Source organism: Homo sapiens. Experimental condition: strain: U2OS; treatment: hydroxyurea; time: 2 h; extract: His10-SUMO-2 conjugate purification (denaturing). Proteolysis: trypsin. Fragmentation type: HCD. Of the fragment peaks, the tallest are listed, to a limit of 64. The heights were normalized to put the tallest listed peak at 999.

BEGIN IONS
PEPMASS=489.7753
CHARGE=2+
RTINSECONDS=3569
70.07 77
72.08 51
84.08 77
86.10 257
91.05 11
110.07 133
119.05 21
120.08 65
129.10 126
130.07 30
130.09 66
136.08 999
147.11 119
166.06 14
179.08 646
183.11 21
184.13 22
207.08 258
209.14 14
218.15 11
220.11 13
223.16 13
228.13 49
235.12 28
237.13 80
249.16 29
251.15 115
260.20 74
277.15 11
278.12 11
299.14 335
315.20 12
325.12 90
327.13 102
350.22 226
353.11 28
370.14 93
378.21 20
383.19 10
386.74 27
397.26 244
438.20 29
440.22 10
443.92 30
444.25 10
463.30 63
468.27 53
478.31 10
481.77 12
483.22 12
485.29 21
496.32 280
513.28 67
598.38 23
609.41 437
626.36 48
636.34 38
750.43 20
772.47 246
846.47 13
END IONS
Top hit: [Carbamyl]-YYIVHLK (near certain, 99%)
Modifications: carbamylation on the N-terminus
Calculated monoisotopic mass: 977.5335 Da
Backbone bonds with an ion: 6 of 6
Neutral mass: 977.536 Da
Residues the ladder does not order: none
Identified fragments: 147.11 [y1], 260.20 [y2], 397.26 [y3], 496.32 [y4], 609.41 [y5], 772.47 [y6], 386.74 [y6²⁺], 207.08 [b1], 370.14 [b2], 483.22 [b3], 129.10 [y1-H2O], 130.09 [y1-NH3], 478.31 [y4-H2O], 179.08 [a1], 209.14 [VH-CO internal], 223.16 [HL-CO internal], 237.13 [VH internal], 249.16 [YI-CO internal], 251.15 [HL internal], 277.15 [YI internal], 350.22 [IVH internal], 463.30 [IVHL internal], 513.28 [YIVH internal], 72.08 [Imm-V], 84.08 [Imm-K-NH3], 86.10 [Imm-L/I], 110.07 [Imm-H], 136.08 [Imm-Y]